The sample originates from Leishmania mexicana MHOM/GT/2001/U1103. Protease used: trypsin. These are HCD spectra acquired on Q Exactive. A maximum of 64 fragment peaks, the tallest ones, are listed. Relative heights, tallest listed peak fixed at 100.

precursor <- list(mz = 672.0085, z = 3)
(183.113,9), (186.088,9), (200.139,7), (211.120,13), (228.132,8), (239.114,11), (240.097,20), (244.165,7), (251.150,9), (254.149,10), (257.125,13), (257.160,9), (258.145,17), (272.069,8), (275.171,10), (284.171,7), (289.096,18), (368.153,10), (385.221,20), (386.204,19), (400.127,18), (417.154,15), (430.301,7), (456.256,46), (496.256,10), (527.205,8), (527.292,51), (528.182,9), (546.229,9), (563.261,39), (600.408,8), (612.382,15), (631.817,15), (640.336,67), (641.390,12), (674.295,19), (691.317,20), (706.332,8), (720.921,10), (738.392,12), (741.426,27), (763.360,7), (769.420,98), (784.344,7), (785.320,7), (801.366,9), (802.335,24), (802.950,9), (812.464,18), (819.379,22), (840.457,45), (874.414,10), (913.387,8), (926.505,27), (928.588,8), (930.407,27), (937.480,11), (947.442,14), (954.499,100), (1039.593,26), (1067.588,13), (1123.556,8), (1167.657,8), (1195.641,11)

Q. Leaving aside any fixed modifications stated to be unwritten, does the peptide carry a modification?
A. Yes. Present: carbamidomethylation on C14.

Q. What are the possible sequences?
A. ARLDALEANLQQQC(cam)QQK - very high, 99%

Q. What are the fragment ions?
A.
mz,ion
186.088,internal-AN
211.120,b(2)-NH3
257.125,internal-QQ
257.160,y(2)-H2O
258.145,y(2)-NH3
275.171,y(2)
289.096,internal-QC(cam)
385.221,y(3)-H2O
386.204,y(3)-NH3
417.154,internal-QQC(cam)
456.256,b(4)
527.292,b(5)
546.229,y(4)-NH3
563.261,y(4)
674.295,y(5)-NH3
691.317,y(5)
741.426,a(7)
769.420,b(7)
812.464,a(8)
819.379,y(6)
840.457,b(8)
926.505,a(9)
930.407,y(7)-NH3
937.480,b(9)-NH3
947.442,y(7)
954.499,b(9)
1039.593,a(10)
1067.588,b(10)
1195.641,b(11)

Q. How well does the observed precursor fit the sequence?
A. Theoretical m/z = 672.0093, thus error = -1.2 ppm.

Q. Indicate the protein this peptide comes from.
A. Uncharacterized protein (LMXM_29_2100, E9B0Y3), residues 502 to 518.

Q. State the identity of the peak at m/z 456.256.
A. You are looking at b(4) at m/z 456.256, which corresponds to the first 4 residues (ARLD), charge 1+.